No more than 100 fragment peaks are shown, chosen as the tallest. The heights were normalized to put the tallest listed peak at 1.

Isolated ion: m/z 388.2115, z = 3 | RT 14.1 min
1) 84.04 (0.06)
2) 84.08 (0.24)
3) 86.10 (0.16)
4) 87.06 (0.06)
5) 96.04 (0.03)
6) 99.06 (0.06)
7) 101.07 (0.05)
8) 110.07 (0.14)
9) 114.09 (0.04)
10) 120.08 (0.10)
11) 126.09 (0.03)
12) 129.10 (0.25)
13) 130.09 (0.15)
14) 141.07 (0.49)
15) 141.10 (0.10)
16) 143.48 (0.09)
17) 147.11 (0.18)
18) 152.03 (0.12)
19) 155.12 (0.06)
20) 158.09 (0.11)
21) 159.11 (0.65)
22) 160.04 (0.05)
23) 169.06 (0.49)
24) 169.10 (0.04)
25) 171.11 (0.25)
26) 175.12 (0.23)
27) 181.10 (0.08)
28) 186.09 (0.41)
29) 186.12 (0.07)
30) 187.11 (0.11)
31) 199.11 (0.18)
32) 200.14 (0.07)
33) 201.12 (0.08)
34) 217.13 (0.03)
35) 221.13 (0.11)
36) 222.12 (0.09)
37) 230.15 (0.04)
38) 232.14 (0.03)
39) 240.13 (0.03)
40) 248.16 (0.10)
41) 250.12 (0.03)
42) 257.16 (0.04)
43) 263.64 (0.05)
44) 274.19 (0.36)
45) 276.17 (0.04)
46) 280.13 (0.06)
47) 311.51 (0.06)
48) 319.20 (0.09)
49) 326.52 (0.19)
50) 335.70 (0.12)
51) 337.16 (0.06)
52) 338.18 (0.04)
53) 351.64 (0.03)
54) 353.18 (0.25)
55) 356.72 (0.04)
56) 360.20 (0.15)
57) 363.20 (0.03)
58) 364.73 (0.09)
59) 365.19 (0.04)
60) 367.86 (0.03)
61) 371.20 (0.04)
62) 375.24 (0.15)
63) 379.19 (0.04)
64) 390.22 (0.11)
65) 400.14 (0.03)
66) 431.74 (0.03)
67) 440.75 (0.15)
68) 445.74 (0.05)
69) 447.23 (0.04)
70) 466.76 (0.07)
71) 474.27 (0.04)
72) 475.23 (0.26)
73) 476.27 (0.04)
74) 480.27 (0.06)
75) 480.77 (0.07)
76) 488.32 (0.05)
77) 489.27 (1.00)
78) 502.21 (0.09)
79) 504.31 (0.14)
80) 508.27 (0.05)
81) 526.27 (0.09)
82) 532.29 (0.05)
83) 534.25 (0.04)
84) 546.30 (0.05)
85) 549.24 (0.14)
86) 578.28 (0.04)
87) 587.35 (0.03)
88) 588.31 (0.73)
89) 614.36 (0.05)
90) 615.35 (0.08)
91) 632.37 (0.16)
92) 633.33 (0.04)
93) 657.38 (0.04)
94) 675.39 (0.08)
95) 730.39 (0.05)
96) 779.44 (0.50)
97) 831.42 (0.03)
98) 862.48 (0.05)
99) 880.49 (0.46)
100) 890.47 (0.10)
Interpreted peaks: y1 (147.11), y2 (248.16), y3 (319.20), y4 (504.31), y5 (632.37), y6 (779.44), y6++ (390.22), y7 (880.49), y7++ (440.75), y8++ (489.27), y8+++ (326.52), y9++ (546.30), b2 (186.09), y1-H2O (129.10), y1-NH3 (130.09), y2-H2O (230.15), y5-H2O (614.36), y5-NH3 (615.35), y7-H2O (862.48), y7-H2O++ (431.74), y8-H2O++ (480.27), y8-NH3++ (480.77), b2-NH3 (169.06), a2 (158.09), internal-FQK(cam)A (532.29), internal-PTFQK(cam)A (730.39), imm(Q-NH3) (84.04), imm(K-NH3) (84.08), imm(N) (87.06), imm(Q) (101.07), imm(F) (120.08)
Interpretation: ANPTFQK(cam)ATK
Assignment confidence: good
Mods: carbamidomethylation on K7
Formula: C51H83N15O16
Precursor error: -1.3 ppm
Protein's organism: Caenorhabditis elegans
Order taken from the database: none

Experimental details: The sample comes from Caenorhabditis elegans. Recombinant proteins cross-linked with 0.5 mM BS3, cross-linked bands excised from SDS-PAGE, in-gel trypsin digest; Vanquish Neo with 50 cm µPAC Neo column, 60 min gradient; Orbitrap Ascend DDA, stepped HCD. Sample details: treatment: BS3 cross-linking; dose: 0.5 mM BS3; extract: in-gel trypsin digest of cross-linked bands. Protease for the digest: trypsin. Source instrument: Orbitrap Ascend.